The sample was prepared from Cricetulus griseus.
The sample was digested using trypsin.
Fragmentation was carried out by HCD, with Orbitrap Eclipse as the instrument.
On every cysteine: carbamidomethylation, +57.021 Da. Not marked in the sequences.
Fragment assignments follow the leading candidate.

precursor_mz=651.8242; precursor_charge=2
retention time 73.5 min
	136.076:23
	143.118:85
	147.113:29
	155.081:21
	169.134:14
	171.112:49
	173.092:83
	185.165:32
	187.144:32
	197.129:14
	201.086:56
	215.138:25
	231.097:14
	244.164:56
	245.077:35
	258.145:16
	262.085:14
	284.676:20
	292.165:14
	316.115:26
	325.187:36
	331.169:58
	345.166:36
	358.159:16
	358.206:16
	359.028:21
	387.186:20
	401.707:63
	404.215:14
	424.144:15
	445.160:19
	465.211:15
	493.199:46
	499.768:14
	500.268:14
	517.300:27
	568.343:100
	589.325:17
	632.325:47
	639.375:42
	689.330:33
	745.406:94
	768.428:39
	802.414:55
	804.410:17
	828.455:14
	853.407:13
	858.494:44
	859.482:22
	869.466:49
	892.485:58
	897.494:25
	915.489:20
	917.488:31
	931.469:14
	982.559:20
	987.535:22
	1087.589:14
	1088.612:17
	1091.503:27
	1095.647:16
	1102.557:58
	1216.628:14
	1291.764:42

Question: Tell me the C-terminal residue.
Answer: Residue: lysine (K).

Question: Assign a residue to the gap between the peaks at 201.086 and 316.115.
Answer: Spacing 115.029 -> aspartate (D), residue mass 115.027.

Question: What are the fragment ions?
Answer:
y1 +K: 147.113
y3 +QE: 404.215
y4 +L: 517.300
y5 +D: 632.325
y6 +L: 745.406
y7 +L: 858.494
y8 +E: 987.535
y9 +D: 1102.557
b2 +AE: 201.086
b3 +D: 316.115
b4 +E: 445.160
y2-H2O: 258.145
y3-NH3: 387.186
y4-NH3: 500.268
a2: 173.092
internal DEL: 358.159

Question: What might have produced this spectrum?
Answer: AEDELLDLQEK, probability 99%

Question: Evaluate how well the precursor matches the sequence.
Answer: With a calculated m/z of 651.8248, the error comes to -0.9 ppm.

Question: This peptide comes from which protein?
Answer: Leucine zipper protein 1 (Luzp1, A0A3L7I8J7), residues 40 to 50 (not unique: other genes encoding it, 1).

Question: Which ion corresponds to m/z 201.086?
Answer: The peak at m/z 201.086 comes from b2, that is, the first 2 residues (AE), charge 1+.

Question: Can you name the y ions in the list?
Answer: y1, y3, y4, y5, y6, y7, y8 and y9.